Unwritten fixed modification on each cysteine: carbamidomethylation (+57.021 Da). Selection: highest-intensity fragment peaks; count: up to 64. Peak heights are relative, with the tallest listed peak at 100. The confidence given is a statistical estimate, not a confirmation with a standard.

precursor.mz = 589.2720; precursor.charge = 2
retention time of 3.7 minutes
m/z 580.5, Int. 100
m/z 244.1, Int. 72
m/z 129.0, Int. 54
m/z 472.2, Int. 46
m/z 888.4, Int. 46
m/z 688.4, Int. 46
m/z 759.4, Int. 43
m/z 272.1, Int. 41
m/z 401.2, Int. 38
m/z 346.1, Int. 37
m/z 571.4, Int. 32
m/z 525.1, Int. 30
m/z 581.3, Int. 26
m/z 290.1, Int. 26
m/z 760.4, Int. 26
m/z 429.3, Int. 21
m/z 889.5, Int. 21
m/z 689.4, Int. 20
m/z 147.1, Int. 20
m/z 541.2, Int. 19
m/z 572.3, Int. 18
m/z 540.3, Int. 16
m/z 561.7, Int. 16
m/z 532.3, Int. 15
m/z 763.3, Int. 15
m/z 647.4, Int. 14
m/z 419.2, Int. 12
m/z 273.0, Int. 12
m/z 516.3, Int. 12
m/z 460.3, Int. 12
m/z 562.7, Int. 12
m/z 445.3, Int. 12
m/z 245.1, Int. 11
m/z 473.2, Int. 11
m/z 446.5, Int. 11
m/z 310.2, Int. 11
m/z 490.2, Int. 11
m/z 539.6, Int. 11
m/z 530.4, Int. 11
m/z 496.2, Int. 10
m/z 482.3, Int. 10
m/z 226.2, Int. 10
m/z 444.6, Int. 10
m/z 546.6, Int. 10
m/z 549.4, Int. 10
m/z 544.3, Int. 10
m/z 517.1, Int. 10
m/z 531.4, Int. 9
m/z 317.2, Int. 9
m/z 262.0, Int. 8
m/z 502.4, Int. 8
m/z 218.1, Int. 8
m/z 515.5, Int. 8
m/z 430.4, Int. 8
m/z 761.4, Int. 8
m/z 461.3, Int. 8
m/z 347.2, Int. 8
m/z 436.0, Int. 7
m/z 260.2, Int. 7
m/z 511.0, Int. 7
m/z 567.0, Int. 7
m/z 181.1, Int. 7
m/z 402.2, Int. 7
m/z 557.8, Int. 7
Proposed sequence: ECEAVCGKPK
Chance of being right: 99%
Monoisotopic mass: 1176.5267 Da; Mass error: +2.3 ppm; Explained intensity: 59%; Cleavages seen: 7 of 9; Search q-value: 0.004; Termini: one end was not made by the enzyme
Fragment matches: {"y1": 147.1, "y2": 244.1, "y4": 429.3, "y6": 688.4, "y7": 759.4, "y8": 888.4, "y9(2+)": 525.1, "b2": 290.1, "b3": 419.2, "b4": 490.2, "y1-H2O": 129.0, "y2-H2O": 226.2, "b2-H2O": 272.1, "b3-H2O": 401.2, "b4-H2O": 472.2, "a2": 262.0, "p-H2O(2+)": 580.5, "b3-H2O M+1": 402.2, "y4 M+1": 430.4, "b4-H2O M+1": 473.2, "y6 M+1": 689.4, "y7 M+1": 760.4, "y8 M+1": 889.5}

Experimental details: The sample was sourced from Homo sapiens. Cleavage enzyme: trypsin. Acquired on Orbitrap Fusion Lumos with HCD. Fragment m/z values are accurate only to about 0.5.